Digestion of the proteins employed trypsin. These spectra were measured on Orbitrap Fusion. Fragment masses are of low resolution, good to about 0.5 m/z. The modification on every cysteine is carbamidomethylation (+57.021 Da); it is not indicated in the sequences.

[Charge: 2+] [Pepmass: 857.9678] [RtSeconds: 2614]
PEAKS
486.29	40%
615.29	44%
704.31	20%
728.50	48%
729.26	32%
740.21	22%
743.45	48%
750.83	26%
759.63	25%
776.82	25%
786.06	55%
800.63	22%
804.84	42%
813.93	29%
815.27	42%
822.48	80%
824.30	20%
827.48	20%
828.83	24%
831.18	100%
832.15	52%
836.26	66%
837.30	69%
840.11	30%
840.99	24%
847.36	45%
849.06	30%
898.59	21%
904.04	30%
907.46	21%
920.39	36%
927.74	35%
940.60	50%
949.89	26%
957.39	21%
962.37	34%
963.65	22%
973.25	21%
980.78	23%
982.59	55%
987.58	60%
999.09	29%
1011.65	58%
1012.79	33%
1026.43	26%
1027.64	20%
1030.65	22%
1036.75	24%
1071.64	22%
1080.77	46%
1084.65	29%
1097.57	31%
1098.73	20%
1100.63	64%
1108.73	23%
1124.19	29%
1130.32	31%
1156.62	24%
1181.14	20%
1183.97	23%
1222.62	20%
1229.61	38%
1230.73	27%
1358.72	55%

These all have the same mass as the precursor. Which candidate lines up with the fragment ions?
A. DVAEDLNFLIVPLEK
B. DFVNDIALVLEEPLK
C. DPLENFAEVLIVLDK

The peptide is DFVNDIALVLEEPLK (B).

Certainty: very strong
Fragment matches: y4 (486.29); y5 (615.29); b6 (704.31); y6 (728.50); y14²⁺ (800.63); y7 (827.48); precursor-H2O²⁺ (849.06); y8 (940.60); b9 (987.58); y9 (1011.65); y9 iso1 (1012.79); b10 (1100.63); b11 (1229.61); b11 iso1 (1230.73); b12 (1358.72)